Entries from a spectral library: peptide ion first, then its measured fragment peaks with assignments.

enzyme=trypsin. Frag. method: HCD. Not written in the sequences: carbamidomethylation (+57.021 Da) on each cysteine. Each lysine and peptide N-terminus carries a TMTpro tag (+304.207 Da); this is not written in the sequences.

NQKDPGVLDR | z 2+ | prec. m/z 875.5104
"175.119","18" [y1] "230.170","4" "254.150","2" [internal PGV] "305.214","2" [cleaved tag] "403.230","1" [y3] "419.257","2" [b1] "482.261","2" [internal PGVLD] "547.317","1" [b2] "547.827","3" "596.340","1"
"638.362","3" [y6-H2O] "639.346","3" [y6-NH3] "656.373","100" [y6] "674.398","1" [b7 2+] "778.427","1" "788.453","1" [b9 2+] "822.429","2" "866.997","3" [parent-NH3 2+] "937.521","2" "938.523","2"
"979.618","2" [b3] "1077.619","1" [b4-NH3] "1093.644","1" "1094.645","25" [b4] "1418.774","1" "1419.778","1" "1520.848","1" "1575.882","3" "1588.873","3" "1589.873","4"
"1592.887","8" "1593.889","9"
Confidence: almost certain

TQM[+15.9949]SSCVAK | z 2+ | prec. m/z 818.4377
"147.113","3" "169.061","6" "186.088","6" "213.087","10" "230.170","17" "232.177","3" "233.180","5" "305.215","10" [cleaved tag] "310.176","4" "312.155","10"
"378.268","5" [a1] "383.229","2" "388.288","3" "406.262","15" [b1] "411.224","5" "451.320","24" [y1] "506.326","7" [a2] "522.358","22" [y2] "534.321","12" [b2] "617.358","6" [b3-CH4SO]
"621.426","7" [y3] "681.357","3" [b3] "704.391","5" [b4-CH4SO] "725.860","3" "743.912","7" "764.427","4" [y4-NH3] "777.433","4" "781.457","9" [y4] "786.439","100" [parent-CH4SO 2+] "791.421","4" [b5-CH4SO]
"810.926","3" "812.332","2" "855.422","3" [b5] "868.489","10" [y5] "940.426","3" "941.429","4" "951.453","8" [b6-CH4SO] "955.521","10" [y6] "959.511","3" "963.491","4"
"1015.451","4" [b6] "1022.527","3" "1038.559","7" [y7-CH4SO] "1039.486","3" "1040.499","4" "1050.522","10" [b7-CH4SO] "1114.519","4" [b7] "1121.558","11" [b8-CH4SO] "1139.568","5" "1166.618","5" [y8-CH4SO]
"1185.558","4" [b8] "1267.667","5" "1342.708","5" "1396.731","3" "1397.731","3" "1410.735","11" "1411.736","24" "1414.747","25" "1415.750","25" "1450.715","3"
"1474.731","3" "1475.732","6" "1478.743","6" "1479.747","7"
Confidence: almost certain

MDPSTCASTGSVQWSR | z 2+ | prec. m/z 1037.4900
"109.944","3" "112.087","2" [R-NH3 immonium] "138.055","2" "158.092","2" [y1-NH3] "169.292","3" "169.300","4" "175.119","10" [y1] "230.170","13" "232.177","2" "233.181","3"
"262.151","2" [y2] "305.215","10" [cleaved tag] "388.288","2" "395.204","5" "408.260","6" [a1] "420.242","4" "431.204","2" [y3-NH3] "436.255","12" [b1] "448.231","3" [y3] "451.320","5"
"479.298","2" "550.280","3" "551.282","61" [b2] "576.289","3" [y4] "598.389","3" "677.343","2" "735.368","2" [b4] "737.358","8" "819.411","5" [y7] "836.411","2" [b5]
"920.460","3" [y8] "937.589","3" "939.558","5" "941.564","5" "959.481","2" "968.484","2" "980.483","5" "980.984","14" "988.996","23" "989.497","85"
"996.442","2" [b6] "1007.491","4" [y9] "1028.480","2" [parent-H2O 2+] "1067.480","2" [b7] "1078.530","5" [y10] "1238.562","5" [y11] "1240.634","5" "1339.608","4" [y12] "1426.635","2" [y13] "1479.673","4"
"1493.684","2" "1505.682","7" [y14-H2O] "1517.678","2" "1523.693","100" [y14] "1583.791","2" "1638.717","7" [y15] "1803.852","2" "1844.811","3" "1899.826","3" "1900.829","3"
"1912.830","3" "1913.836","6" "1916.846","8" "1917.845","17"
Confidence: almost certain